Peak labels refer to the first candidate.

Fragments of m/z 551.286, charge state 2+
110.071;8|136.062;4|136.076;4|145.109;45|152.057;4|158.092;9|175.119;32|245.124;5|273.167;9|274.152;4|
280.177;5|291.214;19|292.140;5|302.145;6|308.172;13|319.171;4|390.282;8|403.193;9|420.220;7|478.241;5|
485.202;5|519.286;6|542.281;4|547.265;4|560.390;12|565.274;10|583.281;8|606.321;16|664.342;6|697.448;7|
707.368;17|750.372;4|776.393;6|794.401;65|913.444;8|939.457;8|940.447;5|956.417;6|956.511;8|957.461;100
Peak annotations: imm. Y (136.076) | whole tag (145.109) | y1-NH3 (158.092) | y1 (175.119) | y2-NH3 (245.124) | a1 (280.177) | y3-NH3 (302.145) | b1 (308.172) | y3 (319.171) | y4-NH3 (403.193) | y4 (420.220) | b3-H2O (478.241) | y5 (519.286) | prec-H2O(2+) (542.281) | b4-H2O (565.274) | b4 (583.281) | y6 (606.321) | b5-H2O (664.342) | y7 (707.368) | y8-H2O (776.393) | y8 (794.401)
Ranked matches:
1. (+144.10)-YSTSVTGSR | 0.99
Intensity explained: 55%
Cleavages seen: 7 of 8
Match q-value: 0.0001
Source protein: SH3 domain-binding glutamic acid-rich-like protein 3 (Sh3bgrl3, Q91VW3)
Residues: 7-15
Species: Mus musculus
Precursor neutral mass: 1100.557 Da
Cleavage: one end was not made by the enzyme
Order not fixed by the main ion series: G7-S8

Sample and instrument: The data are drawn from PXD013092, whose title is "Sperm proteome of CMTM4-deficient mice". The sample was prepared from Mus musculus. Sample details: material: sperm; itraq mix: Cmtm4 knockout and wild type. Digested with trypsin. Spectra were acquired on Q Exactive.